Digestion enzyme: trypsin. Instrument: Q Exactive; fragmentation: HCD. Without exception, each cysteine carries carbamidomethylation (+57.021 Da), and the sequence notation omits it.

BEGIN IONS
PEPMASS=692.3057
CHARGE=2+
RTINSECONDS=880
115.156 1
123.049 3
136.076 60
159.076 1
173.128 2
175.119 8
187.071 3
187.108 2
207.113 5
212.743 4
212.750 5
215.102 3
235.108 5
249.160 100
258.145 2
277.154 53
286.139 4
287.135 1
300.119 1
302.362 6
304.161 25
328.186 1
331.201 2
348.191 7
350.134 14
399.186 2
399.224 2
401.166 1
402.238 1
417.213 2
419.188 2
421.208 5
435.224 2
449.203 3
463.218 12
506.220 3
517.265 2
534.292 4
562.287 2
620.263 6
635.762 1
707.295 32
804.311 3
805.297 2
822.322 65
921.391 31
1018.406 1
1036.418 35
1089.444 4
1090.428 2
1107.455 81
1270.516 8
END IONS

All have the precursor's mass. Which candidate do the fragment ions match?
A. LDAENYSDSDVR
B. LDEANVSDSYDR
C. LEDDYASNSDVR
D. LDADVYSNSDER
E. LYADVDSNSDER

LYADVDSNSDER, choice E.

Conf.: 99%
Fragment ions:
136.08	Y immonium
159.08	int. AD-CO
175.12	y1
187.07	int. AD
187.11	int. DV-CO
207.11	int. YA-CO
215.10	int. DV
235.11	int. YA
249.16	a2
277.15	b2
286.14	int. ADV
287.14	y2-NH3
304.16	y2
348.19	b3
350.13	int. YAD
401.17	int. ADVD
419.19	y3
435.22	a4
449.20	int. YADV
463.22	b4
506.22	y4
534.29	a5
562.29	b5
620.26	y5
635.76	y11++
707.30	y6
804.31	y7-H2O
805.30	y7-NH3
822.32	y7
921.39	y8
1018.41	y9-H2O
1036.42	y9
1089.44	y10-H2O
1090.43	y10-NH3
1107.46	y10
1270.52	y11